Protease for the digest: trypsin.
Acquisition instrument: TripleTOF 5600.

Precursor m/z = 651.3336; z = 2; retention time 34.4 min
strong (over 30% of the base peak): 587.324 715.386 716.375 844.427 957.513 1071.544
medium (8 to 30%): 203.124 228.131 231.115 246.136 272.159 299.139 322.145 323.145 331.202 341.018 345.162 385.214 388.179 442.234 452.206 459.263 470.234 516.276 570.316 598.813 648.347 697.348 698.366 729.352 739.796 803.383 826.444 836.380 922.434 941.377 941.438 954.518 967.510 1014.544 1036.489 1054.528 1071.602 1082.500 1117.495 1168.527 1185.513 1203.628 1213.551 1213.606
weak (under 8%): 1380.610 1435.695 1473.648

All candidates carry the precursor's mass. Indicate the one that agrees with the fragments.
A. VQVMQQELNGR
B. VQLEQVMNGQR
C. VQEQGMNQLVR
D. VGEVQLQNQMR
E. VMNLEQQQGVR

Selected: E, VMNLEQQQGVR.

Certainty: firm
Matched peaks: a(2) = 203.124; b(2) = 231.115; y(3) = 331.202; b(3) = 345.162; y(4)-17 = 442.234; y(4) = 459.263; y(5) = 587.324; y(6)-17 = 698.366; y(6) = 715.386; y(7) = 844.427; y(8) = 957.513; y(9)-17 = 1054.528; y(9) = 1071.544